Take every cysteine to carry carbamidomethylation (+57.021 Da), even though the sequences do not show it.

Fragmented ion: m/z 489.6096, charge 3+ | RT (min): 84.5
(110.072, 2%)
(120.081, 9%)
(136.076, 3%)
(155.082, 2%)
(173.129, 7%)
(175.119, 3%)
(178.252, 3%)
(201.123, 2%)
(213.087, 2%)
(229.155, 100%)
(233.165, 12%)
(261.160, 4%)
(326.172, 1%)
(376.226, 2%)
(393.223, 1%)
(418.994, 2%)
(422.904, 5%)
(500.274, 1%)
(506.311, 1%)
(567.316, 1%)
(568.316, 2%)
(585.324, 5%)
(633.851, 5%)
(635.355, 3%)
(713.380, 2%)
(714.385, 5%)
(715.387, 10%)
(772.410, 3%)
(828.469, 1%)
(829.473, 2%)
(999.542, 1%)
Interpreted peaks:
mz,ion
175.119,y1 +R
393.223,y3 +FA
506.311,y4 +I
635.355,y5 +E
772.410,y6 +H
999.542,y8 +NL
500.274,y8^2
585.324,y10^2 +GI
633.851,y11^2 +P
422.904,y11^3
201.123,b2 +SL
173.129,a2
110.072,immonium H
120.081,immonium F
Top hit: SLPGINLHEIFAR
ID confidence: 99%
Precursor mass error: +1.9 ppm
Cleavages seen: 8 of 12
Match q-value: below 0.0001
Residues whose order the peaks leave open: S1-L2, G4-I5, N6-L7, F11-A12

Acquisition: Sample source (organism): Moorella thermoacetica ATCC 39073. Recorded for this sample: strain: ATCC 39073. Proteolysis: trypsin. The measurements used Orbitrap Fusion Lumos as the mass spectrometer and HCD for fragmentation.